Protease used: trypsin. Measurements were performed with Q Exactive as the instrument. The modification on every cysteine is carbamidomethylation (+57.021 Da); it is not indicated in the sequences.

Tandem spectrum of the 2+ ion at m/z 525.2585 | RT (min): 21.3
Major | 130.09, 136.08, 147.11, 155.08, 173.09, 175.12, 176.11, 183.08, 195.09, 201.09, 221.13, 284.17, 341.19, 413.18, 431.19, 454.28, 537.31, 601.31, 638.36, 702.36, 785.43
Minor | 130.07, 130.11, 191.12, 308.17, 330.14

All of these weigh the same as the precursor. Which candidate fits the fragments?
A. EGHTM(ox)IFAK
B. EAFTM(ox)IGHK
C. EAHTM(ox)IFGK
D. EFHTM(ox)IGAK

B, which is EAFTM(ox)IGHK.

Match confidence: confident, 99%
Peak labels: 147.11 -> y1, 284.17 -> y2, 341.19 -> y3, 454.28 -> y4, 601.31 -> y5, 702.36 -> y6, 201.09 -> b2, 130.09 -> y1-17, 537.31 -> y5-64, 638.36 -> y6-64, 785.43 -> y7-64, 183.08 -> b2-18, 330.14 -> b3-18, 431.19 -> b4-18, 173.09 -> a2, 195.09 -> int(GH), 308.17 -> int(IGH)